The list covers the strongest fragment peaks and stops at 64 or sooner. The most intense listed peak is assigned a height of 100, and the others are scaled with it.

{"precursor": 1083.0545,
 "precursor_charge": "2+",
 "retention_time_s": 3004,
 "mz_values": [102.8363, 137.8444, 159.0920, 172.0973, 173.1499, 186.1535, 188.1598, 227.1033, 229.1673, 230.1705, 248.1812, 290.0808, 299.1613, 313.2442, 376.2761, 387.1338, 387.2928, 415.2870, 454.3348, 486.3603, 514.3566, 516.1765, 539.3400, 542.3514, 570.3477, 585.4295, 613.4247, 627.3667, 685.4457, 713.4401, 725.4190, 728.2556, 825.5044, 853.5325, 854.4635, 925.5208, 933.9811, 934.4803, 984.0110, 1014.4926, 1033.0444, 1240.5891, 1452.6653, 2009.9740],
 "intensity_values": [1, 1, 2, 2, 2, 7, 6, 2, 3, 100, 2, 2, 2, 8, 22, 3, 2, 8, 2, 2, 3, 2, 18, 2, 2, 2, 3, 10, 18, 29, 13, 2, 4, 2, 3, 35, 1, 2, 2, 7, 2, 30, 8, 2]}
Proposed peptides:
1) (+229.16)-VVGK(+100.02)PDPEC(+57.02)EWYK(+229.16) | 90%
PTMs: a TMT 6/10/11-plex tag on the N-terminus, succinylation on K4, carbamidomethylation on C9 and a TMT 6/10/11-plex tag on K13 | Formula: C93[13C]8H151N19[15N]2O29S | Calculated mass: 2164.0916 Da | Error: +1.3 ppm | Protein: Titin (Ttn, A2ASS6) | Observed mass: 2164.094 Da | Order not shown by the fragments: V1-K4, P5-D6, P7-E8
Fragment annotation:
159.0920  imm(W)
227.1033  int PE
230.1705  tag ion
290.0808  int EC(+57.02)
376.2761  y1
387.1338  int PEC(+57.02)
516.1765  int PEC(+57.02)E
539.3400  y2
685.4457  a4
713.4401  b4
725.4190  y3
728.2556  int PDPEC(+57.02)E
854.4635  y4
925.5208  b6
1014.4926  y5
1240.5891  y7
1452.6653  y9

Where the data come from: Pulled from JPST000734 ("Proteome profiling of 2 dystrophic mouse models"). The sample was prepared from Mus musculus. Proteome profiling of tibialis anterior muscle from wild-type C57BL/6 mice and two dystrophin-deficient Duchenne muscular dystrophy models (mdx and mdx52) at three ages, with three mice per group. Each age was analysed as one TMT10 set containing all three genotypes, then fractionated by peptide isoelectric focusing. Recorded for this sample: strain: C57BL/6 background; material: tibialis anterior muscle; health: mixed: healthy and Duchenne muscular dystrophy models; multiplexed genotypes: wild type, mdx, mdx52 (3 mice each); fraction: IEF fraction 18. Digestion protease: trypsin. Data were collected with HCD fragmentation on Q Exactive.